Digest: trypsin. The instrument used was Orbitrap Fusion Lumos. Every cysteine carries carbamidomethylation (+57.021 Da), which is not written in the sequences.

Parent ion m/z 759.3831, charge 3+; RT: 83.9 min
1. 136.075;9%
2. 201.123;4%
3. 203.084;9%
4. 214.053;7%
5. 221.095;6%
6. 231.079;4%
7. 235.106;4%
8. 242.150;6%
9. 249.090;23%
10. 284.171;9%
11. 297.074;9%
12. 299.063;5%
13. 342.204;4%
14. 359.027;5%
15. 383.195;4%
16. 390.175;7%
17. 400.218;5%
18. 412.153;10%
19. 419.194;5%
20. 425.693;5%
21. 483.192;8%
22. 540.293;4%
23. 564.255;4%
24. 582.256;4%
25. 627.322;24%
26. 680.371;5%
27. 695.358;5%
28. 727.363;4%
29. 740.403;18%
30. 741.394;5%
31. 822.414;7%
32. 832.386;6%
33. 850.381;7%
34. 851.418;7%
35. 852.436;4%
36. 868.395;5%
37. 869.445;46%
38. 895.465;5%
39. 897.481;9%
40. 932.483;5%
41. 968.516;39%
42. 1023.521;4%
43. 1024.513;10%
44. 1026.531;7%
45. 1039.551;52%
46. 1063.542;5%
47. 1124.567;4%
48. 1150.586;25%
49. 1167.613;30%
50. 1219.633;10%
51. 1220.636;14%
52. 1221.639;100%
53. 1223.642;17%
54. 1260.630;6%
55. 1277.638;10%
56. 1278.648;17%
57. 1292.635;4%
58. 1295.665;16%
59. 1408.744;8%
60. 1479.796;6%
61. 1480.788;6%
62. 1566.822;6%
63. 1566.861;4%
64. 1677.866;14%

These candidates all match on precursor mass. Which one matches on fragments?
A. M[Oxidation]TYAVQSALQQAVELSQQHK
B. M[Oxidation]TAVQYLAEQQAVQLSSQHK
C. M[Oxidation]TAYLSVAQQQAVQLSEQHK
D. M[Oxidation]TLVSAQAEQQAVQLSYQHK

Option A. Matched fragment ions of the b and y series: 18 for A, 6 for B, 10 for C and 2 for D.

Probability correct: 99%
Fragment matches: immonium Y 136.075; internal LS 201.123; a2 221.095; b2-18 231.079; internal YA 235.106; internal LQ 242.150; b2 249.090; y2 284.171; internal VEL 342.204; internal QSAL 400.218; b3 412.153; b4-64 419.194; b4 483.192; y4 540.293; b5-18 564.255; b5 582.256; y5 627.322; y6 740.403; b8-18 850.381; b8 868.395; y7 869.445; y16^2 897.481; y8 968.516; y9 1039.551; y10-17 1150.586; y10 1167.613; y11-17 1278.648; y11 1295.665; y12 1408.744; y13 1479.796; y13+i 1480.788; y14 1566.822; y15-17 1677.866